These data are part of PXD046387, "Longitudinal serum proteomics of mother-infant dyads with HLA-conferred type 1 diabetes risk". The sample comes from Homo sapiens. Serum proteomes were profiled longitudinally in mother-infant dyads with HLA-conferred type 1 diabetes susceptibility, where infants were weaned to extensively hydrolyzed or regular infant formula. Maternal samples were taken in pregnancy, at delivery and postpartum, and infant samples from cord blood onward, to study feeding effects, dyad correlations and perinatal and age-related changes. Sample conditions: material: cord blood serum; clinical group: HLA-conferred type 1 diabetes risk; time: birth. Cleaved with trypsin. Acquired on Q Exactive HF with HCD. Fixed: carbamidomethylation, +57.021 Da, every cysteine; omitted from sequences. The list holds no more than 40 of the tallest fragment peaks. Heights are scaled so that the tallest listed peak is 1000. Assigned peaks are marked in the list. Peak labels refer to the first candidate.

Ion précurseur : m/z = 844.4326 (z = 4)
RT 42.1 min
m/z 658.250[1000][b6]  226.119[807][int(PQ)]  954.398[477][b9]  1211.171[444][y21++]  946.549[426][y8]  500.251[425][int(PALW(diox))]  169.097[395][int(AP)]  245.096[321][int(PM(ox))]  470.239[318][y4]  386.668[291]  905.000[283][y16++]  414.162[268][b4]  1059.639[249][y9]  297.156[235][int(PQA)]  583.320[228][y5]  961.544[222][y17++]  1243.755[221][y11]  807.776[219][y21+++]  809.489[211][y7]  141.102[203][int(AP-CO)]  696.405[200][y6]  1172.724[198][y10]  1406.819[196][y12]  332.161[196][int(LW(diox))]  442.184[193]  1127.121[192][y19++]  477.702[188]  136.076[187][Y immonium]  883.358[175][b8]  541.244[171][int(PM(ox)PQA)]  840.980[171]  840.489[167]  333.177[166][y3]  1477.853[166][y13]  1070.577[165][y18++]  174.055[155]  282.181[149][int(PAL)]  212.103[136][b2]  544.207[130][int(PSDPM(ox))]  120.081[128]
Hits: {"NPSDPM(ox)PQAPALW(diox)IETTAYALLHLLLHEGK": "fair, 75%", "NPSDP(ox)MPQAPALW(diox)IETTAYALLHLLLHEGK": "speculative, 10%"}